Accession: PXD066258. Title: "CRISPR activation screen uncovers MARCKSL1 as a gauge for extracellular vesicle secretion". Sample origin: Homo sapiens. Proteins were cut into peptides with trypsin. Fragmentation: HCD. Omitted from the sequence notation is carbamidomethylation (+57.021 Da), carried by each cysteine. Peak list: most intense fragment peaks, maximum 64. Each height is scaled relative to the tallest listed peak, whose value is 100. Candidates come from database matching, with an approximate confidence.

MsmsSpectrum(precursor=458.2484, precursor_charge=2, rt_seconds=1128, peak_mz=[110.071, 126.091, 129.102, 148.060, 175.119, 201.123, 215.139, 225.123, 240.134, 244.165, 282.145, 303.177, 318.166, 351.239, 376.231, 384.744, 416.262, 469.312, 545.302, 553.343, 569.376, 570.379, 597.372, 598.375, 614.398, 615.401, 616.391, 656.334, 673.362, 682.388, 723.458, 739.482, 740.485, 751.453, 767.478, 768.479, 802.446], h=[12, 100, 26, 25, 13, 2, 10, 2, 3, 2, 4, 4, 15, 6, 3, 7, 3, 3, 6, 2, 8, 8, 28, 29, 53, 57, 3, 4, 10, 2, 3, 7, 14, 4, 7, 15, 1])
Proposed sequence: EIQEIQR
Conf.: 45%
Close rivals: ELQEIQR - 45%
Measured neutral mass: 914.482 Da
Assignments for the first candidate: 175.119 y1, 215.139 a2, 673.362 y5, 545.302 y4, 303.177 y2, 656.334 y5-NH3, 416.262 y3, 225.123 b2-H2O